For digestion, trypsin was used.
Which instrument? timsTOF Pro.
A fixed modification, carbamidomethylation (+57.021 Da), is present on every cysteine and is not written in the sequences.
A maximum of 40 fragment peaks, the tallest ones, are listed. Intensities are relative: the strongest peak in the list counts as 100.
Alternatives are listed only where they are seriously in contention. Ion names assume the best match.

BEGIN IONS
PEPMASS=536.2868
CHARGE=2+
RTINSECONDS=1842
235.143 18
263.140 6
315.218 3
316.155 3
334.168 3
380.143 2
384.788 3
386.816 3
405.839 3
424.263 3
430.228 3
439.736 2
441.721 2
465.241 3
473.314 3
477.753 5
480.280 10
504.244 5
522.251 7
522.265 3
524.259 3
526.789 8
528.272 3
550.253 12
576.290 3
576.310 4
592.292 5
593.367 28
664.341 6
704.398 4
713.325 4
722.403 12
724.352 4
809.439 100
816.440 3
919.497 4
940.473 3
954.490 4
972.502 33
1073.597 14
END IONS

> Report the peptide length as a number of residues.
Its length is 9 residues.

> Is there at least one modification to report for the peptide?
None to report.

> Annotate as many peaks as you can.
y4 (480.280), y5 +L (593.367), y6 +E (722.403), y7 +S (809.439), y8 +Y (972.502), b2 +VY (263.140), b5 +SEL (592.292), y6-18 (704.398), y8-18 (954.490), y8-18(2+) (477.753), a2 (235.143), YSE internal (380.143)

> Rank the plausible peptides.
  VYSELGYIK | 0.99